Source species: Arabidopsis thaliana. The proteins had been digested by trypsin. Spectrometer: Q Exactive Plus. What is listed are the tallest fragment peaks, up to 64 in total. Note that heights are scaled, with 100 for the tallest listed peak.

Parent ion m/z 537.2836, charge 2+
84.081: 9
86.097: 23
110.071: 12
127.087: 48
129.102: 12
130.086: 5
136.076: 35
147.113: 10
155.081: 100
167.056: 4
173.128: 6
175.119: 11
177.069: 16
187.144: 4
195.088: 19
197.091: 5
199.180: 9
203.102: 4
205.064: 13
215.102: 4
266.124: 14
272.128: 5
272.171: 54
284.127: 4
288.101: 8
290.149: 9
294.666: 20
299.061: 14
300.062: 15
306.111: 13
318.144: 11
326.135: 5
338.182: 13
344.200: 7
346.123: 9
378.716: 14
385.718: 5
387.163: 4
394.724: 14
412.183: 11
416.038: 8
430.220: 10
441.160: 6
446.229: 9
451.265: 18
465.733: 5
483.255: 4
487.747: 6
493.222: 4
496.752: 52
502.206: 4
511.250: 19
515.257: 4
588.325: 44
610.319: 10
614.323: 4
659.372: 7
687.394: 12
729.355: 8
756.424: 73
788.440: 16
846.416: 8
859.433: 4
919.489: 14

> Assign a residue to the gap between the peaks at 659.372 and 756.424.
The spacing of 97.052 matches proline (P), whose residue mass is 97.053.

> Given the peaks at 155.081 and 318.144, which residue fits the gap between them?
The gap amounts to 163.063; the matching residue is tyrosine (Y) at residue mass 163.063.

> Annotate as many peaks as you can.
147.11 y1, 659.37 y6, 756.42 y7, 378.72 y7++, 919.49 y8, 155.08 b2, 318.14 b3, 129.10 y1-H2O, 130.09 y1-NH3, 127.09 a2, 290.15 a3, 412.18 PADQ internal, 511.25 PADQV internal, 610.32 PADQVV internal, 84.08 imm. K-NH3, 136.08 imm. Y

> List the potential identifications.
GPYPADQVVK - very strong

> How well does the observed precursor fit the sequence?
The calculated value is m/z 537.2849, and the resulting error is -2.5 ppm.